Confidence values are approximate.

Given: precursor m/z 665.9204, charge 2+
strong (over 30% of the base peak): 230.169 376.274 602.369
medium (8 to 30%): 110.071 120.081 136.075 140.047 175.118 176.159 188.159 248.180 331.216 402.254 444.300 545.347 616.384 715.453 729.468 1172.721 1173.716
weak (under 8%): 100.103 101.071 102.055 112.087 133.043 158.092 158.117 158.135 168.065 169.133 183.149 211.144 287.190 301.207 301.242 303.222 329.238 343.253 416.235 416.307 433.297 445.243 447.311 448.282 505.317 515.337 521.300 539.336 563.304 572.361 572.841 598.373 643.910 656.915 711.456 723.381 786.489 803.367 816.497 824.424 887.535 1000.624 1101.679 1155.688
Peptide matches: {"(tmt)-TLTAPLEK(tmt)": "75%", "(tmt)-TLTALPEK(tmt)": "20%"}
Two adjacent residues could be the other way round.
Identified fragments (top candidate):
230.169 → whole tag
376.274 → y1
715.453 → y4
616.384 → b4
331.216 → b1
545.347 → b3
444.300 → b2
505.317 → y2
303.222 → a1
887.535 → y6
598.373 → b4-H2O
786.489 → y5
656.915 → precursor-H2O^2
102.055 → immonium E
1000.624 → y7
416.307 → a2

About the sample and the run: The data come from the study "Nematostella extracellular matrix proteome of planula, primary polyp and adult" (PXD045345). The sample originates from Nematostella vectensis. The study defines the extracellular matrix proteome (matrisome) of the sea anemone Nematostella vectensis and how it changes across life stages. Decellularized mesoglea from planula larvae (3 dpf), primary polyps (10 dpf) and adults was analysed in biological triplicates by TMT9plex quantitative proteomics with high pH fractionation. Experimental condition: material: decellularized mesoglea (extracellular matrix). Proteolysis: trypsin. The instrument in this experiment was Q Exactive.